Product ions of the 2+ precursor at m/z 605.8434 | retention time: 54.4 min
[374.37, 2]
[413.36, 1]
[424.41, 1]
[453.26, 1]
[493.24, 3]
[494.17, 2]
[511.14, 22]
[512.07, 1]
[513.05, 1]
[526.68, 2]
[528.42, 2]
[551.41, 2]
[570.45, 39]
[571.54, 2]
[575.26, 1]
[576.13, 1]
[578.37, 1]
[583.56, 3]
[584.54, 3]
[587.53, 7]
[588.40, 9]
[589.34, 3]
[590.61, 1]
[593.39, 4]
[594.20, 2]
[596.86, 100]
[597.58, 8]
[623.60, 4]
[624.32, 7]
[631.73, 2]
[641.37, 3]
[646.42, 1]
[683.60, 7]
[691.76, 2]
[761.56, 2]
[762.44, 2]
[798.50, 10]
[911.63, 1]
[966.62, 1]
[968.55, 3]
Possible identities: {"QNGLDIPVNLK": 0.99}
Molecular formula: C53H91N15O17
Monoisotopic mass: 1209.6717 Da
Mass error: +0.4 ppm
Explained intensity: 72%
Backbone bonds with an ion: 4 of 10
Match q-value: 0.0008
Residues the ladder does not order: Q1-N2, G3-L4, P7-K11
Fragment assignments: b5-NH3 = 511.14 | b5-NH3 M+1 = 512.07 | b5 = 528.42 | y5 = 570.45 | y5 M+1 = 571.54 | precursor-H2O(2+) = 596.86 | b6-NH3 = 624.32 | b6 = 641.37 | y6 = 683.60 | y7 = 798.50 | y9 = 968.55

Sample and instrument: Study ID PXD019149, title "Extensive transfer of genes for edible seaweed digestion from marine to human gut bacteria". In terms of species, the sample is from Bacteroides thetaiotaomicron. Experimental condition: strain: 3731. Digestion protease: trypsin. For these measurements the instrument was LTQ Orbitrap Classic and fragmentation was done by CID. Low-resolution MS/MS; allow 0.5 m/z on fragment masses.